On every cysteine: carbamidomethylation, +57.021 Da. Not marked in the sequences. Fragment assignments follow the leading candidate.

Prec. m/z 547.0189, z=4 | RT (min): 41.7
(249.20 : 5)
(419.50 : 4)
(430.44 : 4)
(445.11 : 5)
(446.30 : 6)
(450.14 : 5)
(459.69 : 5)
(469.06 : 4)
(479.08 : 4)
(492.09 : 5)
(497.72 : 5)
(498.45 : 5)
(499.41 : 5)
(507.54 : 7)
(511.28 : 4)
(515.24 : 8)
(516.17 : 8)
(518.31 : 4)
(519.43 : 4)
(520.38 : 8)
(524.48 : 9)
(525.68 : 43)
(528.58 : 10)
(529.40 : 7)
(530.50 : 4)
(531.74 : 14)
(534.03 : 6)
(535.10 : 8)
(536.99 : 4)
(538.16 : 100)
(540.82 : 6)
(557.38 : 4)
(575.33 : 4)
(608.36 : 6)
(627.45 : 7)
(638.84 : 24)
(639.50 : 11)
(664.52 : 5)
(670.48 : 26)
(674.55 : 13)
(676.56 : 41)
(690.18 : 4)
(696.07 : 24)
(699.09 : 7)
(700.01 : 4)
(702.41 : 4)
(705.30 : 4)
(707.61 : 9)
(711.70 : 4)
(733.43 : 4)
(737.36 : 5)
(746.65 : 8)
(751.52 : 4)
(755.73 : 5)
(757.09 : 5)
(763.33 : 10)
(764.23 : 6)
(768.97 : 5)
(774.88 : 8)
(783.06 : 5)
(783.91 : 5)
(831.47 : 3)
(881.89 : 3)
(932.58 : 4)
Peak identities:
676.56 → y7
638.84 → y13++
674.55 → y14++
763.33 → y8
520.38 → y5
764.23 → y8 13C
751.52 → b7
Hits:
1) GTFKPYGSAYGHGVSGVNMGAK 99%
Modifications: none
Molecular formula: C97H145N27O29S
Theoretical neutral mass: 2184.0422 Da
Bond coverage: 6 of 21

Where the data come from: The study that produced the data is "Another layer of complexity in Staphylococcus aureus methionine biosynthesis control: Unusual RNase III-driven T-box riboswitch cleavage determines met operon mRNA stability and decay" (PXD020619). Sample organism: Staphylococcus aureus subsp. aureus str. Newman. Sample details: strain: Newman; material: cells; medium: chemically defined medium without methionine; treatment: methionine addition after methionine deprivation; dose: 10 mM methionine; time: 60 min after methionine addition; method: Orbitrap Elite, label-free. The sample was digested using trypsin. The spectra were recorded with CID fragmentation. Fragment tolerance: 0.5 m/z.